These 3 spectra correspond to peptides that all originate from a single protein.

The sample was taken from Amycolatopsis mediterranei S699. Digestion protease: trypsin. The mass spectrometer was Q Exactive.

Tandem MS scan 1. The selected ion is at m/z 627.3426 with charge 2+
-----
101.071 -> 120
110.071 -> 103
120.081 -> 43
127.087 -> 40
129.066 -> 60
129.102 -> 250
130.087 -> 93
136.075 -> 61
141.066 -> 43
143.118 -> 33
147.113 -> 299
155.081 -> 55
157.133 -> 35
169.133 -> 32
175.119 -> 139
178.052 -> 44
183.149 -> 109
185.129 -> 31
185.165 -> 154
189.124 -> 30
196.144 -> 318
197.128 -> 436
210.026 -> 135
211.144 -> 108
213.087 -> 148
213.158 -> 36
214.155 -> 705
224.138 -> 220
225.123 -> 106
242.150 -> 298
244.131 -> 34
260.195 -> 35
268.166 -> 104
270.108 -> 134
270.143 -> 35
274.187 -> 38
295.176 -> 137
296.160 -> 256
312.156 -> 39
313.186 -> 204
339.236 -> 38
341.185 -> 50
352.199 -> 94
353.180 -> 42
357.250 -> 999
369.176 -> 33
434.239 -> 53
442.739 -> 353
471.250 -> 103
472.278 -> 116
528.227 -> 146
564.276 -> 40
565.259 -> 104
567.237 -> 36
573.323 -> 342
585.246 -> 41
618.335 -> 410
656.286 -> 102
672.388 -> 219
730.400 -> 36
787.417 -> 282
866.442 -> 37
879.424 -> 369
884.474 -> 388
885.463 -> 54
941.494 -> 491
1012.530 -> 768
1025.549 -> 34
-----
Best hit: QLAGPDVTDPLK
Probability correct: 0.99
Lower-ranked matches: none found
Peak annotations: 357.250 is y3; 1012.530 is y10; 214.155 is a2; 941.494 is y9; 618.335 is parent-H2O 2+; 884.474 is y8; 879.424 is b9-H2O; 442.739 is y8 2+; 573.323 is y5; 147.113 is y1; 242.150 is b2; 787.417 is y7; 296.160 is b3-NH3; 129.102 is y1-H2O; 224.138 is b2-H2O; 672.388 is y6; 313.186 is b3; 213.087 is int(PD); 528.227 is int(PDVTD); 295.176 is b3-H2O; 270.108 is int(GPD); 101.071 is a1; 472.278 is y4; 183.149 is int(PL-CO); 211.144 is int(PL); 225.123 is b2-NH3; 565.259 is b6-NH3; 471.250 is y9 2+; 352.199 is b4-H2O; 130.087 is y1-NH3; 129.066 is int(AG); 155.081 is int(GP); 353.180 is b4-NH3; 564.276 is b6-H2O; 127.087 is int(GP-CO); 312.156 is int(PDV); 339.236 is y3-H2O; 157.133 is int(LA-CO); 260.195 is y2; 369.176 is int(GPDV); 185.129 is int(LA)

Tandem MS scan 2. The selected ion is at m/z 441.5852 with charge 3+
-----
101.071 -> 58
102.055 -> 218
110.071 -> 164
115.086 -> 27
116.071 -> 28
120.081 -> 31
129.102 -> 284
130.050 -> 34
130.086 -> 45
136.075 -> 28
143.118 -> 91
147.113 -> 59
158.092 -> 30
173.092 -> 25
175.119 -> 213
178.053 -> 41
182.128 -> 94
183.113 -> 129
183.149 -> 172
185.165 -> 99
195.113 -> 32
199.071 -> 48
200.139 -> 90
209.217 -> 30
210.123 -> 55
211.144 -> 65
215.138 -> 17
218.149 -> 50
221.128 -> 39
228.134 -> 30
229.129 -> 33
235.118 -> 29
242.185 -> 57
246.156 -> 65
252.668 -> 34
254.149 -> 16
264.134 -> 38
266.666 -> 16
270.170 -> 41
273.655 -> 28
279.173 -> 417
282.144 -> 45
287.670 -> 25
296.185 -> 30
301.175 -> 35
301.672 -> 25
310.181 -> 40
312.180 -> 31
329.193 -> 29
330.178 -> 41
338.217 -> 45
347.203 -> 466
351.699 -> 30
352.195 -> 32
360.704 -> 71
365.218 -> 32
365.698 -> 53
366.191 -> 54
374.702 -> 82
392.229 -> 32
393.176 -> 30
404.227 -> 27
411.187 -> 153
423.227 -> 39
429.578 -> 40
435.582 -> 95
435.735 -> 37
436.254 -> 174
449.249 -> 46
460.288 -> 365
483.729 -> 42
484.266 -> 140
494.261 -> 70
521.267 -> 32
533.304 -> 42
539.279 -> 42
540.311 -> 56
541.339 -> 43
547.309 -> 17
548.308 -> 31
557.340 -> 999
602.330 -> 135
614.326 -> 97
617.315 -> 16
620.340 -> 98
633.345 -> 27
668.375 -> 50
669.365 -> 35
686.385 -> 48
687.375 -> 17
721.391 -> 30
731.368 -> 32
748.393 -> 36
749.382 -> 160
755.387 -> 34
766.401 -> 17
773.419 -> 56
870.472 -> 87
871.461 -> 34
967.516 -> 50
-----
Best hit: QVKPPSEPLTAR
Probability correct: 0.99
Lower-ranked matches: none found
Peak annotations: 557.340 is y5; 347.203 is y3; 279.173 is y5 2+; 460.288 is y4; 102.055 is imm. E; 175.119 is y1; 436.254 is b4-NH3; 183.149 is int(PL-CO); 749.382 is b7-NH3; 411.187 is int(PPSE); 484.266 is y9 2+; 620.340 is b6-NH3; 435.582 is parent-H2O 3+; 200.139 is a2; 870.472 is y8; 374.702 is b7-H2O 2+; 246.156 is y2; 211.144 is int(PL); 101.071 is a1; 773.419 is y7; 540.311 is y5-NH3; 210.123 is b2-H2O; 967.516 is y9; 668.375 is y6-H2O; 686.385 is y6; 338.217 is b3-H2O; 282.144 is int(PPS); 533.304 is b5-NH3; 270.170 is y5-H2O 2+; 330.178 is y3-NH3; 310.181 is b6-H2O 2+; 423.227 is b8-H2O 2+; 264.134 is int(PPS-H2O); 435.735 is y8 2+; 748.393 is b7-H2O; 669.365 is y6-NH3; 229.129 is y2-NH3; 195.113 is int(PP); 548.308 is y10 2+; 158.092 is y1-NH3; 228.134 is b2; 329.193 is y3-H2O; 173.092 is int(TA); 215.138 is int(LT); 766.401 is b7; 266.666 is b5-H2O 2+

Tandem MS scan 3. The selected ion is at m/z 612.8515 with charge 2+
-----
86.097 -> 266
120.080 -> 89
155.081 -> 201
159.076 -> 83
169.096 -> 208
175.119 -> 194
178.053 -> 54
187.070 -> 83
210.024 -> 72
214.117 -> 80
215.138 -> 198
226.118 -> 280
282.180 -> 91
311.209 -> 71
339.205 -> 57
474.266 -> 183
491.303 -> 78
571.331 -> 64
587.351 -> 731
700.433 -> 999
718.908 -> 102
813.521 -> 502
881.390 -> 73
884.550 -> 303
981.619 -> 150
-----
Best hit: DAGPALLIEAVR
Probability correct: 0.99
Lower-ranked matches: none found
Peak annotations: 700.433 is y6; 587.351 is y5; 813.521 is y7; 884.550 is y8; 226.118 is int(AGP); 86.097 is imm. L/I; 169.096 is int(PA); 155.081 is int(GP); 175.119 is y1; 474.266 is y4; 981.619 is y9; 282.180 is int(PAL); 187.070 is b2; 159.076 is a2; 491.303 is y9 2+; 339.205 is int(GPAL)

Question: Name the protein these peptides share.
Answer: Two-component system response regulator (RAM_47550, A0A9R0PAD9).

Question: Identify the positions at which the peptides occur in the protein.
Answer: QLAGPDVTDPLK (68-79), DAGPALLIEAVR (107-118), QVKPPSEPLTAR (148-159).

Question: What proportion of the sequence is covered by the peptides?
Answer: 17% coverage, from 36 of 217 residues.